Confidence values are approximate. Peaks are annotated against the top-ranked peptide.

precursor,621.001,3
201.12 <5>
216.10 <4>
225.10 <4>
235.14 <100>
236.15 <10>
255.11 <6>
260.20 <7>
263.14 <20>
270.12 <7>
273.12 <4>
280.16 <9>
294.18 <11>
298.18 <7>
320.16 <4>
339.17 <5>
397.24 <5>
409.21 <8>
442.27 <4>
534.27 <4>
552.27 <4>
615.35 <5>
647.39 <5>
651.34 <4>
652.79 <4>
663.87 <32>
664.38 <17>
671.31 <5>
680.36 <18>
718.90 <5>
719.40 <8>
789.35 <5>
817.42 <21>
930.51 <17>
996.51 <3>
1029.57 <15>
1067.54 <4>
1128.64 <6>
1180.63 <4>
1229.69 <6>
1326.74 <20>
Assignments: [(260.20, "y2"), (680.36, "y6"), (817.42, "y7"), (409.21, "y7²⁺"), (930.51, "y8"), (1029.57, "y9"), (1128.64, "y10"), (1229.69, "y11"), (615.35, "y11²⁺"), (1326.74, "y12"), (663.87, "y12²⁺"), (263.14, "b2"), (320.16, "b3"), (442.27, "y4-H2O"), (718.90, "y13-H2O²⁺"), (235.14, "a2"), (255.11, "internal GSQ-H2O"), (273.12, "internal GSQ"), (647.39, "internal PTVVLH"), (719.40, "y13-H2O²⁺ iso1")]
Putative peptide: YVGSQPTVVLHGYEALK (0.99)
Calculated mass: 1859.9781 Da
Bond coverage: 10 of 16
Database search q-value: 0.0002
Protein: Cytochrome P450 2C13, male-specific (Cyp2c13, P20814)
Species: Rattus norvegicus
Observed mass: 1859.981 Da
Termini: one end was not made by the enzyme
Order taken from the database: Y1-V2, S4-Q5, G12-A15, L16-K17

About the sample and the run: Sample species: Rattus norvegicus. Proteins were digested with trypsin. Measured on Q Exactive HF-X.